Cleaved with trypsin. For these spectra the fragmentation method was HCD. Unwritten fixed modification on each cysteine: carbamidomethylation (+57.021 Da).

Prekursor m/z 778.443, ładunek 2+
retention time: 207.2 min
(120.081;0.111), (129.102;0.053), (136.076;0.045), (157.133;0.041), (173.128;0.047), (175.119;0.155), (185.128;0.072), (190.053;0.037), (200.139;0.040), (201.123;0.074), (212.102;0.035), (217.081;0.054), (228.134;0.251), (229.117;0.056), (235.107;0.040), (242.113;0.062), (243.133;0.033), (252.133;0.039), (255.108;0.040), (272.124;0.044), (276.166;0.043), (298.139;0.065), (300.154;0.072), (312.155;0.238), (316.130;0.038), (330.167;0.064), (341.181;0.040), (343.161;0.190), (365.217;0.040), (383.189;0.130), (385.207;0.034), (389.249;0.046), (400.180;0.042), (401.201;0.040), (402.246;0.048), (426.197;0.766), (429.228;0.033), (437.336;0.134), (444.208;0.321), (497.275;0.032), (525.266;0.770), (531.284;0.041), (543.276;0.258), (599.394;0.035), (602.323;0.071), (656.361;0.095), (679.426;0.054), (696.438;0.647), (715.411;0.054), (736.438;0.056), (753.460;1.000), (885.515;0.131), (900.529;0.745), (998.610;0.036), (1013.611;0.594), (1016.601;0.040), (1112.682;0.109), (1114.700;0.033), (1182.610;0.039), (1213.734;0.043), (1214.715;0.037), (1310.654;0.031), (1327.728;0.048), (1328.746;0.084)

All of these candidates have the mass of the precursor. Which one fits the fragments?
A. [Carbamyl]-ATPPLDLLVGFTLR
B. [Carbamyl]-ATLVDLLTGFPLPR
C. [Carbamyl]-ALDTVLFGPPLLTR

C fits best. How many b and y ions match? 2 for A, 5 for B and 15 for C.

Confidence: high, 99%
Ion assignments: immonium F at 120.081 | int(TV-CO) at 173.128 | y_1 at 175.119 | a_2 at 200.139 | int(TV) at 201.123 | int(DT) at 217.081 | b_2 at 228.134 | int(LD) at 229.117 | int(GPP) at 252.133 | y_2 at 276.166 | int(LDT-H2O) at 312.155 | int(LDT) at 330.167 | b_3 at 343.161 | int(GPPL) at 365.217 | y_3 at 389.249 | b_4-H2O at 426.197 | b_4 at 444.208 | b_5-H2O at 525.266 | b_5 at 543.276 | b_6 at 656.361 | y_6 at 696.438 | y_7-NH3 at 736.438 | y_7 at 753.460 | y_8 at 900.529 | y_9 at 1013.611 | y_10 at 1112.682 | y_11 at 1213.734 | y_12 at 1328.746